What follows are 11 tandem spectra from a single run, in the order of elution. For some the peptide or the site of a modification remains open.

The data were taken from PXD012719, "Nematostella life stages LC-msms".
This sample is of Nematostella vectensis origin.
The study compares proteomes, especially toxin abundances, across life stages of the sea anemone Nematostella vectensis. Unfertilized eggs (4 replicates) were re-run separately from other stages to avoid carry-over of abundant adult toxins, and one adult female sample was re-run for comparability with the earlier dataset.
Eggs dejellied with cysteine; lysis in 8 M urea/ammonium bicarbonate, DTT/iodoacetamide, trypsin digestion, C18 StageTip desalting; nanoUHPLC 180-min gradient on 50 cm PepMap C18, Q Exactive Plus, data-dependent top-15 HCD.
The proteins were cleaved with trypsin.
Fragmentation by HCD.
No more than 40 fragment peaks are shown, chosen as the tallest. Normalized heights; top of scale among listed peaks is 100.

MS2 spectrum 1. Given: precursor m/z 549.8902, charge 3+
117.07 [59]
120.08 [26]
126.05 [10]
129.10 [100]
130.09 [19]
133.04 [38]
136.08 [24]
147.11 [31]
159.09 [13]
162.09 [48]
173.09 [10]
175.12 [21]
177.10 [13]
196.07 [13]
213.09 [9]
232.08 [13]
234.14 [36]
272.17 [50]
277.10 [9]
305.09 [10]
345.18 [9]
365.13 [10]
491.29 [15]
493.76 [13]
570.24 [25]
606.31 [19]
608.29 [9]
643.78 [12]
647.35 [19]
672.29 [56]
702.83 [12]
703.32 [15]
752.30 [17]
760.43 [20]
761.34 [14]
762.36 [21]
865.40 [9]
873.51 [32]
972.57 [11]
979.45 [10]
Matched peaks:
y1 +K: 147.11
y2 +S: 234.14
y4 +KE: 491.29
y5 +D: 606.31
y7 +C(cam)V: 865.40
y8 +N: 979.45
y9^2 +C(cam): 570.24
y10^2 +F: 643.78
y11^2 +G: 672.29
y12^2 +C(cam): 752.30
b2 +(cam)-SC(cam): 305.09
y1-H2O: 129.10
y1-NH3: 130.09
y3-H2O: 345.18
y3-H2O^2: 173.09
a1: 117.07
a2: 277.10
internal C(cam)GF: 365.13
F immonium: 120.08
C(cam) immonium: 133.04
Sequence: (cam)-SC(cam)GFC(cam)NC(cam)VDKESK
ID confidence: probable
Matched intensity: 58%
Bonds covered: 10 of 12
Source protein: ShKT domain-containing protein (NEMVEDRAFT_v1g238243, A7RH73)

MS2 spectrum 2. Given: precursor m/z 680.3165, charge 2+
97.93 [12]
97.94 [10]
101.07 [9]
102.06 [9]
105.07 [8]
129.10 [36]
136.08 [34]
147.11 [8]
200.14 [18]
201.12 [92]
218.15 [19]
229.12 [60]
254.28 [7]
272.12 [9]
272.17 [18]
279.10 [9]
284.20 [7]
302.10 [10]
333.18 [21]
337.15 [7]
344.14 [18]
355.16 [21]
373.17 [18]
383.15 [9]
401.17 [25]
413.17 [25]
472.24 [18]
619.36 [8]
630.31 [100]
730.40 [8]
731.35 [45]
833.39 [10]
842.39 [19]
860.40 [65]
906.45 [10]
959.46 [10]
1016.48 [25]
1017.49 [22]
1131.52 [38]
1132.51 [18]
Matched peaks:
y1 +K: 147.11
y2 +A: 218.15
y3 +D: 333.18
y6 +PAE: 630.31
y7 +T: 731.35
y8 +E: 860.40
y9 +V: 959.46
y10 +G: 1016.48
y11 +N(deam): 1131.52
b2 +VE: 229.12
b3 +N(deam): 344.14
b4 +G: 401.17
y1-H2O: 129.10
y2-H2O: 200.14
y8-H2O: 842.39
b4-H2O: 383.15
a2: 201.12
a4: 373.17
internal N(deam)GV: 272.12
internal EN(deam)G: 302.10
internal PAED: 413.17
E immonium: 102.06
Sequence: VEN(deam)GVETPAEDAK
ID confidence: secure
Matched intensity: 74%
Bonds covered: 9 of 12
Source protein: Perilipin (NEMVEDRAFT_v1g237612, A7SZB9)

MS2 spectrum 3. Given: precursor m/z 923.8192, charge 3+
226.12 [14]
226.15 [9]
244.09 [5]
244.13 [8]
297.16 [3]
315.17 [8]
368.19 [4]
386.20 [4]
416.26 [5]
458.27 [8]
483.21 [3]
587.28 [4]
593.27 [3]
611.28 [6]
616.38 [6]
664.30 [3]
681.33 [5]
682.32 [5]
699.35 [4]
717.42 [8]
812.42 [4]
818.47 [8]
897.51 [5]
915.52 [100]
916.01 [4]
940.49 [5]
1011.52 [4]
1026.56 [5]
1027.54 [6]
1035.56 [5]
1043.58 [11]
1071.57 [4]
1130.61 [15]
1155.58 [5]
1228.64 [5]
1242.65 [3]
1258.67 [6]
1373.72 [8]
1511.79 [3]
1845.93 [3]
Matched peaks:
y3 +QIR: 416.26
y5 +SI: 616.38
y6 +T: 717.42
y7 +T: 818.47
y8 +P: 915.52
y8^2: 458.27
y9 +Q: 1043.58
y10 +S: 1130.61
y11 +Q: 1258.67
y12 +D: 1373.72
y18^2: 1035.56
b3 +ATA: 244.13
b4 +A: 315.17
b5 +A: 386.20
b8 +NQA: 699.35
y8-H2O: 897.51
y9-NH3: 1026.56
b3-H2O: 226.12
b4-H2O: 297.16
b5-H2O: 368.19
b6-NH3: 483.21
b7-NH3: 611.28
b8-H2O: 681.33
b8-NH3: 682.32
internal PK: 226.15
internal DQ: 244.09
internal PFNID: 587.28
Sequence: ATAAANQAPKPFNIDQSQPTTSIQIR selected as M+1
ID confidence: probable
Matched intensity: 84%
Bonds covered: 13 of 25
Source protein: NSFL1 cofactor p47 (NEMVEDRAFT_v1g113586, A7SCW2)

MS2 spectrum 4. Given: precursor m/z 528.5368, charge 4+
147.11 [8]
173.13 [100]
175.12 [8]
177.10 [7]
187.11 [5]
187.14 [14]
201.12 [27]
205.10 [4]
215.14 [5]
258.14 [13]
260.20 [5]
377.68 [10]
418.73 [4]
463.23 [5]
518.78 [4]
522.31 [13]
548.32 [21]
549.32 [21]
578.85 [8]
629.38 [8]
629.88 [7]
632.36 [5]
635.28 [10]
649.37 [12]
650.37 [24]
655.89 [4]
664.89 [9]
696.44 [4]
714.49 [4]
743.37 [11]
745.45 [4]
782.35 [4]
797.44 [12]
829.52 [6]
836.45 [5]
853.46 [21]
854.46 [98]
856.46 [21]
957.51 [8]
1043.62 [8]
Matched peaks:
y1 +K: 147.11
y2 +I: 260.20
y3^2 +L: 187.14
y6 +KVN: 714.49
y7 +D: 829.52
y9 +DV: 1043.62
y9^2: 522.31
y10^2 +L: 578.85
y12^2 +AT: 664.89
b7: 635.28
b8 +F: 782.35
y12-H2O^2: 655.89
Sequence: GDKGYGGFATLDVDKVNLIK selected as M+1
ID confidence: secure
Matched intensity: 16%
Bonds covered: 9 of 19
Source protein: JmjC domain-containing protein (NEMVEDRAFT_v1g244906, A7SFI3)

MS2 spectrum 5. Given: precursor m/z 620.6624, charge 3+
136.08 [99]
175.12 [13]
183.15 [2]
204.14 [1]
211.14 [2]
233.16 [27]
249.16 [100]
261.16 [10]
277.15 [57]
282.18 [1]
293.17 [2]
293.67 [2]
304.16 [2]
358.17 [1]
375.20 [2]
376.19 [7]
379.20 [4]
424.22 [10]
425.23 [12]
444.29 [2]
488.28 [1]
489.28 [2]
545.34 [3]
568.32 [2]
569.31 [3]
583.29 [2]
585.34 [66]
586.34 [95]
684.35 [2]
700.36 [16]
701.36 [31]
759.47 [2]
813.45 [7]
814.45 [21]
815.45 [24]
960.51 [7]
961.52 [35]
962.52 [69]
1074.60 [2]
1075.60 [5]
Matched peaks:
y1 +R: 175.12
y4 +GVL: 444.29
y5 +T: 545.34
y7 +TL: 759.47
b5: 583.29
b4-H2O: 379.20
Y immonium: 136.08
Sequence: TPPTWPQEYTLTGVLR selected as M+1
ID confidence: favoured

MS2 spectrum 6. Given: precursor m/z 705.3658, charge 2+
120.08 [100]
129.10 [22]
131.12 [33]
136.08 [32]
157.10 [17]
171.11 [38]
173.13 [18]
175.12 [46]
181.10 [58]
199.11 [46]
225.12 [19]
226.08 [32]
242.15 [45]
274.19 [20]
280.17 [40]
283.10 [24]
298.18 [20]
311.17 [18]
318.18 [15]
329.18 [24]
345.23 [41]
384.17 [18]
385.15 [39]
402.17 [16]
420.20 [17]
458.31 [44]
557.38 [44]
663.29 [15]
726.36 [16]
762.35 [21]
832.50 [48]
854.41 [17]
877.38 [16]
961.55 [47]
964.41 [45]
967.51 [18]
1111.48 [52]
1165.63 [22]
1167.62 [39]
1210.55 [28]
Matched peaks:
y1 +R: 175.12
y2 +V: 274.19
y3 +A: 345.23
y4 +L: 458.31
y5 +V: 557.38
y7 +QF: 832.50
y8 +E: 961.55
y10 +GF: 1165.63
b2-H2O: 226.08
b3-H2O: 283.10
F immonium: 120.08
Sequence: ENGFEQFVLAVR selected as M+1
ID confidence: secure
Matched intensity: 37%
Bonds covered: 8 of 11

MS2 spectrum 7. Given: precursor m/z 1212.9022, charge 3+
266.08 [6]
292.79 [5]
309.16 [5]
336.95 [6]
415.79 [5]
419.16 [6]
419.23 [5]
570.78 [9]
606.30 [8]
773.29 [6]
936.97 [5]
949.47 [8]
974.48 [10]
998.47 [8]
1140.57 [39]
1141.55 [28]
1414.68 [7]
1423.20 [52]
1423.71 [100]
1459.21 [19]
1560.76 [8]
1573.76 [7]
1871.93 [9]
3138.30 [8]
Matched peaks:
y10: 1140.57
y10^2: 570.78
y11^2 +A: 606.30
y13 +YW: 1560.76
y16 +PTI: 1871.93
y25^2: 1423.71
y26^2 +A: 1459.21
y28^2 +ND: 1573.76
b4: 419.16
y25-H2O^2: 1414.68
b8-NH3: 773.29
Sequence: MDATANDAPPN(deam)FSVQGFPTIYWAPANNKENPEK selected as M+1
ID confidence: uncertain
Alternative assignments: MDATANDAPPNFSVQGFPTIYWAPANNKENPEK selected as M+2 - outside chance; MDATANDAPPNFSVQ(deam)GFPTIYWAPANNKENPEK selected as M+1 - outside chance
The extra dalton could be deamidation or an isotope peak.
Source protein: Protein disulfide-isomerase (NEMVEDRAFT_v1g218982, A7SXD7)

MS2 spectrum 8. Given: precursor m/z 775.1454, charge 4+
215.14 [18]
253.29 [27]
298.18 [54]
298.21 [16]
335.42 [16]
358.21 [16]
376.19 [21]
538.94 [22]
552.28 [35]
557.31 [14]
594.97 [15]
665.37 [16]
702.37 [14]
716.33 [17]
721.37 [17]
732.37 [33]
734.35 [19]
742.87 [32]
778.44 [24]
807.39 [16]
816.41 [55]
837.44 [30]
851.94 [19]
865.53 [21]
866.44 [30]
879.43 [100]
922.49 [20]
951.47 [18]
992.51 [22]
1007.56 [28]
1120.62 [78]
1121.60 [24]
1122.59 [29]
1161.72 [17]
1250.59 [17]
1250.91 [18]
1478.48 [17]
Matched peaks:
y3 +NSR: 376.19
y6 +NEI: 732.37
y7 +F: 879.43
y8 +L: 992.51
y24^4: 702.37
b10: 1122.59
b13^2 +FNT: 742.87
b14^2 +F: 816.41
b16^2 +VL: 922.49
y9-NH3^2: 552.28
b6-H2O: 734.35
b14-H2O^2: 807.39
Sequence: C(cam)KPTQHSAVIFNTFVLMQLFNEINSR selected as M+3
ID confidence: favoured
Alternative assignments: C(cam)KPTQHSAVIFNTFVLMQ(deam)LFNEINSR selected as M+2 - outside chance
The extra dalton could be deamidation or an isotope peak.
Source protein: Cation-transporting P-type ATPase N-terminal domain-containing protein (NEMVEDRAFT_v1g166011, A7S3I0)

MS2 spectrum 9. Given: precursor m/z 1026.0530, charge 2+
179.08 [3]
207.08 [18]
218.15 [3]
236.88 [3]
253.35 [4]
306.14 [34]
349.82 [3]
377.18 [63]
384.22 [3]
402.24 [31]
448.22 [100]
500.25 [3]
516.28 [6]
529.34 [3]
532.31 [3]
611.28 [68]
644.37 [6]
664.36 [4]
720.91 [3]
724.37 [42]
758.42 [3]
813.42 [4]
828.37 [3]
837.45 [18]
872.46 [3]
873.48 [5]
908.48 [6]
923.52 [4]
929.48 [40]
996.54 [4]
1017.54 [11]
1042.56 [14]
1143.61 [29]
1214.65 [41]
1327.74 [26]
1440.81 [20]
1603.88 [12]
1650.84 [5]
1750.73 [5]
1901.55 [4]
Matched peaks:
y2 +AK: 218.15
y4 +PS: 402.24
y5 +N: 516.28
y6 +K: 644.37
y7 +N: 758.42
y8 +N: 872.46
y9 +G: 929.48
y10 +L: 1042.56
y11 +T: 1143.61
y12 +A: 1214.65
y13 +L: 1327.74
y13^2: 664.36
y14 +L: 1440.81
y14^2: 720.91
y15 +Y: 1603.88
y17^2 +AA: 873.48
b1 +(carb)-Y: 207.08
b2 +V: 306.14
b3 +A: 377.18
b4 +A: 448.22
b5 +Y: 611.28
b6 +L: 724.37
b7 +L: 837.45
b8 +A: 908.48
y4-H2O: 384.22
a1: 179.08
p-NH3^2: 1017.54
Sequence: (carb)-YVAAYLLATLGNNKNPSAK
ID confidence: probable
Matched intensity: 93%
Bonds covered: 16 of 18
Source protein: Large ribosomal subunit protein P2 (NEMVEDRAFT_v1g160310, A7RLY2)

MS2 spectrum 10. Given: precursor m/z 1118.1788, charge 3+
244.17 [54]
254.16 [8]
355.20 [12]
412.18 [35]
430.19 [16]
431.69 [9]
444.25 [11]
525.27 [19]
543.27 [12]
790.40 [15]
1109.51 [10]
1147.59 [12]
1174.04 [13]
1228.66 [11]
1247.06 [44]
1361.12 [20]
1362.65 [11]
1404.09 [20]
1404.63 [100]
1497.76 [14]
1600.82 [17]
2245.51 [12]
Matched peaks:
y2 +PK: 244.17
y4 +AE: 444.25
y8: 790.40
y13: 1362.65
y21^2: 1247.06
y23^2 +DI: 1361.12
y24^2 +S: 1404.63
b4: 430.19
b5 +I: 543.27
y3-H2O: 355.20
b4-H2O: 412.18
b5-H2O: 525.27
Sequence: EVSNISDIFEC(cam)LWEHEESN(deam)LQSSTAAEPK selected as M+2
ID confidence: favoured
Alternative assignments: EVSNISDIFEC(cam)LWEHEESNLQ(deam)SSTAAEPK selected as M+2 - outside chance
Source protein: Nucleoporin Nup133/Nup155-like C-terminal domain-containing protein (NEMVEDRAFT_v1g242878, A7S4X1)

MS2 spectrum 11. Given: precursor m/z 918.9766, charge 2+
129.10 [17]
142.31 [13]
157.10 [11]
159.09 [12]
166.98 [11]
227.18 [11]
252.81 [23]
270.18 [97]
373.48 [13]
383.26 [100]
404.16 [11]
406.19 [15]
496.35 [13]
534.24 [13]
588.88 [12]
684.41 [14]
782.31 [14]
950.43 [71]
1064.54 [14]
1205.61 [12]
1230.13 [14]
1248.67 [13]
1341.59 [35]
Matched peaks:
y3 +AC(cam)R: 406.19
y4 +Q: 534.24
y8: 950.43
y11 +DYL: 1341.59
b1 +(carb)-L: 157.10
b2 +L: 270.18
b3 +L: 383.26
b4 +L: 496.35
a1: 129.10
internal LL: 227.18
Sequence: (carb)-LLLLDYLTSEVQAC(cam)R
ID confidence: probable
Matched intensity: 68%
Bonds covered: 7 of 14
Source protein: Protein FAM98A (NEMVEDRAFT_v1g212843, A7SIL8)